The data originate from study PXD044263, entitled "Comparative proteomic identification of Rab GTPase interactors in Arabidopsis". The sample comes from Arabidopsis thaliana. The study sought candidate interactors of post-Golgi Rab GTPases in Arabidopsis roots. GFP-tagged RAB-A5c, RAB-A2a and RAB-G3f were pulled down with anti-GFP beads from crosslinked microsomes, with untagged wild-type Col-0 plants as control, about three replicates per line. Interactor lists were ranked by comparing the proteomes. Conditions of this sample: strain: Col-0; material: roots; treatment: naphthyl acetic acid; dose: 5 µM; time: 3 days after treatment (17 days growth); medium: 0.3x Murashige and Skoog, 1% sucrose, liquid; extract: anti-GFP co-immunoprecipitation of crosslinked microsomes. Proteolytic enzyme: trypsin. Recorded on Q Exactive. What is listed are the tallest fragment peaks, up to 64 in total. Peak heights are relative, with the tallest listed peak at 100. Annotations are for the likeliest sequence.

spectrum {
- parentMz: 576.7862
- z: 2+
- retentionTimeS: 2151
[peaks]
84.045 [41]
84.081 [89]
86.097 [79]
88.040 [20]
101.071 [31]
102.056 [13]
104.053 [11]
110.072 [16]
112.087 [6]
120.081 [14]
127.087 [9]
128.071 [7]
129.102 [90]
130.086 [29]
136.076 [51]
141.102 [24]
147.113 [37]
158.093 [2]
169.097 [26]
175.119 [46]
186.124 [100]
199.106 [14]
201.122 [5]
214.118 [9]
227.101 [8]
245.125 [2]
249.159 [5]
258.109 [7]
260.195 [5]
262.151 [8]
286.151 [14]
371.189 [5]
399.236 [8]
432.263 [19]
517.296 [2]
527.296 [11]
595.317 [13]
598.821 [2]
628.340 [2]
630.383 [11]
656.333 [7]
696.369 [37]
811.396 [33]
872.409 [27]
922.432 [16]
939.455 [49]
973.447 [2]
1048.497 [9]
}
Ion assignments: 175.119 [y1 +R] | 262.151 [y2 +S] | 595.317 [y5 +YGI] | 696.369 [y6 +T] | 811.396 [y7 +D] | 939.455 [y8 +Q] | 214.118 [b2 +NV] | 158.093 [y1-NH3] | 245.125 [y2-NH3] | 922.432 [y8-NH3] | 186.124 [a2] | 201.122 [IS internal] | 84.045 [immonium Q-NH3] | 86.097 [immonium L/I] | 88.040 [immonium D] | 101.071 [immonium Q] | 112.087 [immonium R-NH3] | 136.076 [immonium Y]
Suggested sequence: NVQDTYGISR (about even, 50%) / NVQDTYGLSR (about even, 50%)
Looks chimeric with: RLEQETDTKIEQLK, 3+, precursor 577.65. Ions: 147.113 [y1] | 260.195 [y2] | 399.236 [b3] | 517.296 [y4] | 527.296 [b4] | 630.383 [y5] | 656.333 [b5] | 872.409 [b7]